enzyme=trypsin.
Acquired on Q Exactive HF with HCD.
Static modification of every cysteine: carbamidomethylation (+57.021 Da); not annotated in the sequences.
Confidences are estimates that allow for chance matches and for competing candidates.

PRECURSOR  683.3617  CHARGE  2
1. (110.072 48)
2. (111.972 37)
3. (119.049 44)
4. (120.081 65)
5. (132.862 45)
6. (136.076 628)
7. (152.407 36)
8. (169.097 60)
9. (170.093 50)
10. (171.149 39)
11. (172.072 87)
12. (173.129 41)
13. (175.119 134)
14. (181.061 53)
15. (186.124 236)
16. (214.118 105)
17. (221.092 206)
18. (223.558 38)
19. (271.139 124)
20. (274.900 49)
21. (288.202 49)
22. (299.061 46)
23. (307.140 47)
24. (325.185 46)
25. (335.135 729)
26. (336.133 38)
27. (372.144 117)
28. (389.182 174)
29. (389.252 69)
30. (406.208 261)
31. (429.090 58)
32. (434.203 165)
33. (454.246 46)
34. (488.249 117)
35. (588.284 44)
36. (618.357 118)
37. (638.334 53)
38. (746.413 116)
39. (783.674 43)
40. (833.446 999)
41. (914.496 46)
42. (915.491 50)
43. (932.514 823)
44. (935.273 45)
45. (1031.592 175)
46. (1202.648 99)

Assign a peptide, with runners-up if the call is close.
1) YGNVVSQTQTIR | 99%

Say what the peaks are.
136.08 [immonium Y] | 172.07 [internal GN] | 175.12 [y1+] | 186.12 [internal NV-CO] | 214.12 [internal NV] | 221.09 [b2+] | 271.14 [internal GNV] | 288.20 [y2+] | 307.14 [a3+] | 335.14 [b3+] | 389.25 [y3+] | 406.21 [a4+] | 434.20 [b4+] | 618.36 [y5+] | 746.41 [y6+] | 833.45 [y7+] | 915.49 [y8-NH3+] | 932.51 [y8+] | 1031.59 [y9+] | 1202.65 [y11+]

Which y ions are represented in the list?
y1, y2, y3, y5, y6, y7, y8, y9 and y11.